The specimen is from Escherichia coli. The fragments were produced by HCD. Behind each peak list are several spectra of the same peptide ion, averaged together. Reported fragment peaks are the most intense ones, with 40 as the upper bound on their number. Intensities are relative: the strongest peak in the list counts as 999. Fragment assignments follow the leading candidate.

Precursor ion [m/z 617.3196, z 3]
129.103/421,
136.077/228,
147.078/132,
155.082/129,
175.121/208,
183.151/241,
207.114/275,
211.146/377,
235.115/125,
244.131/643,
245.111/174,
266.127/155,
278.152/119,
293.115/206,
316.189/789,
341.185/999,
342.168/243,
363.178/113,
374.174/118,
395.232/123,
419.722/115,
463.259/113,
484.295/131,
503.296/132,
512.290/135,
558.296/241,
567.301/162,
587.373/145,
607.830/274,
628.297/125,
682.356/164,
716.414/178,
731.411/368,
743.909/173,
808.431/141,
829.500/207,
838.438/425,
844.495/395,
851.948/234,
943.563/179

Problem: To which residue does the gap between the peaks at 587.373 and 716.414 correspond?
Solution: The step is 129.041; glutamate (E) has residue mass 129.043 and matches it.

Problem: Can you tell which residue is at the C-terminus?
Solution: R = arginine.

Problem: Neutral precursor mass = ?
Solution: The value is 1848.937 Da, the product of (m/z − 1.00728) and 3.

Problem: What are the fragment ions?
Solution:
y(1) +R: 175.121
y(4) +WLI: 587.373
y(5) +E: 716.414
y(6) +L: 829.500
y(12)^2: 743.909
y(13)^2 +E: 808.431
y(14)^2 +S: 851.948
a(2): 207.114

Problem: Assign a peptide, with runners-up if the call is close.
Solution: FSETEQNGKLEWLIR
P(correct): 0.99